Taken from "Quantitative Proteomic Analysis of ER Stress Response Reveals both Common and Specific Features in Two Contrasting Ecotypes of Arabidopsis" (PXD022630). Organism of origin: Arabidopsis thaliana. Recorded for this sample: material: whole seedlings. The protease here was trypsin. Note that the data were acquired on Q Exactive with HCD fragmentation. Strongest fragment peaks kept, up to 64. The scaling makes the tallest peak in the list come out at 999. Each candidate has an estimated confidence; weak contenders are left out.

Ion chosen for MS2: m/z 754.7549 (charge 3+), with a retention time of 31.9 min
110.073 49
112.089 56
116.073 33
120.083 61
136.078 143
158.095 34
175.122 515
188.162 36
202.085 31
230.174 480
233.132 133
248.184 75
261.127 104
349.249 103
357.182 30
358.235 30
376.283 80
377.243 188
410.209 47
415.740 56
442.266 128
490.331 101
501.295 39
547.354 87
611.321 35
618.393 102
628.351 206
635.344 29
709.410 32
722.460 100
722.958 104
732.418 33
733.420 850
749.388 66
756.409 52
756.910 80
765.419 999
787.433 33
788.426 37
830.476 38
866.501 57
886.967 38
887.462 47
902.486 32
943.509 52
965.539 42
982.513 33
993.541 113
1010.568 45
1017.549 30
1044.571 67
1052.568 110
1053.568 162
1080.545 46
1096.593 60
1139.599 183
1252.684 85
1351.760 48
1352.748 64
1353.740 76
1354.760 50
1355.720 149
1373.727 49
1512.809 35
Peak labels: 175.122 y(1), 628.351 y(5), 442.266 y(7)²⁺, 765.419 y(13)²⁺, 886.967 y(16)²⁺, 943.509 y(17)²⁺, 377.243 b(1), 490.331 b(2), 547.354 b(3), 618.393 b(4), 733.420 b(5), 830.476 b(6), 993.541 b(7), 1044.571 b(17)²⁺, 158.095 y(1)-NH3, 611.321 y(5)-NH3, 1052.568 y(9)-NH3, 1139.599 y(10)-NH3, 1252.684 y(11)-NH3, 1512.809 y(13)-NH3, 756.409 y(13)-H2O²⁺, 756.910 y(13)-NH3²⁺, 349.249 a(1), 965.539 a(7), 233.132 int. PY-CO, 261.127 int. PY, 357.182 int. IQD, 112.089 imm. R-NH3, 120.083 imm. F, 136.078 imm. Y, 230.174 intact tag, 887.462 y(16)²⁺ isotope
Best candidate: [+229.1629]-FLGADPYLSGEVRPIQDR
Est. probability: 99%
Molecular formula: C99[13C]4H161N26[15N]O30 | Monoisotopic mass: 2261.2007 Da | Share of listed intensity explained: 75% | Observed mass: 2261.243 Da | Residues whose order the peaks leave open: L8-E11, V12-R13, P14-D17